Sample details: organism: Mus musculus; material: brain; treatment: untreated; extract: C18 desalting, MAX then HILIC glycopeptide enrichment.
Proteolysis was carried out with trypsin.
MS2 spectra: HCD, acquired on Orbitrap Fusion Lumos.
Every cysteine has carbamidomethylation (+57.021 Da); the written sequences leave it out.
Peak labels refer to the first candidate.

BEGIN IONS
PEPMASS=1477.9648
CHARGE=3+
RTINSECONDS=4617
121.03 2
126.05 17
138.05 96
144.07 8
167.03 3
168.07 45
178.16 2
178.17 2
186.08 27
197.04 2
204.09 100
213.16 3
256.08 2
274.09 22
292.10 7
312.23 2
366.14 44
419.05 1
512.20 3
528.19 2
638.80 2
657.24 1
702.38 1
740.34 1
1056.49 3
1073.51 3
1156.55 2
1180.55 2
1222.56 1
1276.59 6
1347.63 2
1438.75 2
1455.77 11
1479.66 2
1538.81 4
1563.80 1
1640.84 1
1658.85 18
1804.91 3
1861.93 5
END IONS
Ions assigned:
- 1073.51: y10
- 213.16: b2
- 312.23: b3
- 1056.49: y10-NH3
- 138.05: HexNAc fragment oxonium
- 144.07: HexNAc fragment oxonium
- 168.07: HexNAc-2H2O oxonium
- 186.08: HexNAc-H2O oxonium
- 204.09: HexNAc oxonium
- 274.09: NeuAc-H2O oxonium
- 292.10: NeuAc oxonium
- 366.14: HexHexNAc oxonium
- 528.19: Hex2HexNAc oxonium
- 657.24: HexHexNAcNeuAc oxonium
- 1455.77: Y0
- 1658.85: Y1
- 1861.93: Y2
Proposed peptides:
- VLVAPPSEEANTTK carrying about 2976 Da of N-glycan of unsettled composition (prob. 0.90)